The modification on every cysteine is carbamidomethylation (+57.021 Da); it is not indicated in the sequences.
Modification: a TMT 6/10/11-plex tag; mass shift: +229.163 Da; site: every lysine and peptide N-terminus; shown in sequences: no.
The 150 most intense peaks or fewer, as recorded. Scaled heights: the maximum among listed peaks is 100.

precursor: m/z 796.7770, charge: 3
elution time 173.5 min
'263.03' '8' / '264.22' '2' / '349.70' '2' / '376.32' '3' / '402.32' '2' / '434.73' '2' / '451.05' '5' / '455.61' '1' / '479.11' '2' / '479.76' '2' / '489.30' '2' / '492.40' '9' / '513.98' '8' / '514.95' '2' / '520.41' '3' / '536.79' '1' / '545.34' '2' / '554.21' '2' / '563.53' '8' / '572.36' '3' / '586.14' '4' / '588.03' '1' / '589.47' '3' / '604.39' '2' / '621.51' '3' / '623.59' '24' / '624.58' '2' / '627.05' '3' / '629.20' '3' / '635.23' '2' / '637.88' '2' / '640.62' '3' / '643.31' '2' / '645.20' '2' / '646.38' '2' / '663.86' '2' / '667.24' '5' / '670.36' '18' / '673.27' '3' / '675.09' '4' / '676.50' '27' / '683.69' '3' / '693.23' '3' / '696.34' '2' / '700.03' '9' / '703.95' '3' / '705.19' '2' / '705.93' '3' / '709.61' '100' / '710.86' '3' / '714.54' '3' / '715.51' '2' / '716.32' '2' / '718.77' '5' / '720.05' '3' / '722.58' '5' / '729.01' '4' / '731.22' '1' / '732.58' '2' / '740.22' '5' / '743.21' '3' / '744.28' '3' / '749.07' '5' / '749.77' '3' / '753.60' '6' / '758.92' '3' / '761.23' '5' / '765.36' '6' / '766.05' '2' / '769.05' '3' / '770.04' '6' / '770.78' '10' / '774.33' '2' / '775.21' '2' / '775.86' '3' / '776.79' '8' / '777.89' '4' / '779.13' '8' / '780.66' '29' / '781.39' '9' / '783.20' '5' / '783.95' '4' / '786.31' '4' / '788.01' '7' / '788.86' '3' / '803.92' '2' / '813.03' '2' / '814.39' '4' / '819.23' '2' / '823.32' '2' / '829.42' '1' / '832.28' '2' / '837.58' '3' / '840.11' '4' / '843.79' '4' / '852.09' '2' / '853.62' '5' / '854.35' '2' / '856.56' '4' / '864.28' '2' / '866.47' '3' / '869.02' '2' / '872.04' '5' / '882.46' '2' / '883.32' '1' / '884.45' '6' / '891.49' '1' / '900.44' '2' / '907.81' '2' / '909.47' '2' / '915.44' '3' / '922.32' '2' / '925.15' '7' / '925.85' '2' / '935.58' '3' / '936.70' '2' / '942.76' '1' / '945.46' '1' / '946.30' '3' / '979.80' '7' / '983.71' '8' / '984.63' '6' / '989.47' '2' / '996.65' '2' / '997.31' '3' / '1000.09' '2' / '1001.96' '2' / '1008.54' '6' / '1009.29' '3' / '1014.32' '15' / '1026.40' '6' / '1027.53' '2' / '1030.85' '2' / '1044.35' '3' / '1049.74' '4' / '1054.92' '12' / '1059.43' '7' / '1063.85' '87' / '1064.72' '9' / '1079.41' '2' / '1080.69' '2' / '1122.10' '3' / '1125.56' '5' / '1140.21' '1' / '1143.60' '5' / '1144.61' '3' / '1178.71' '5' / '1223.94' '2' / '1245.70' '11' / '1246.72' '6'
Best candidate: AIASAAEGGSVPPIRVPSHVPF, probability 75%
Measured neutral mass: 2387.309 Da
Annotation: b11-H2O^2 = 563.53, y11^2 = 623.59, b19^3 = 676.50, b20^3 = 709.61, b6 = 714.54, b6 iso1 = 715.51, b19^2 = 1014.32, b20^2 = 1063.85, b11 = 1143.60, b11 iso1 = 1144.61, y11 = 1245.70, y11 iso1 = 1246.72

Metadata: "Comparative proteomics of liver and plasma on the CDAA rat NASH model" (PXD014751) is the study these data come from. The sample was sourced from Rattus norvegicus. The sample: strain: Han Wistar (RjHan:WI); time: 12 weeks on diet; diet: CDAA and CSAA animals mixed in one TMT plex. Proteins were cut into peptides with trypsin. Which instrument and fragmentation? Orbitrap Fusion Lumos and CID. Fragment tolerance: 0.5 m/z.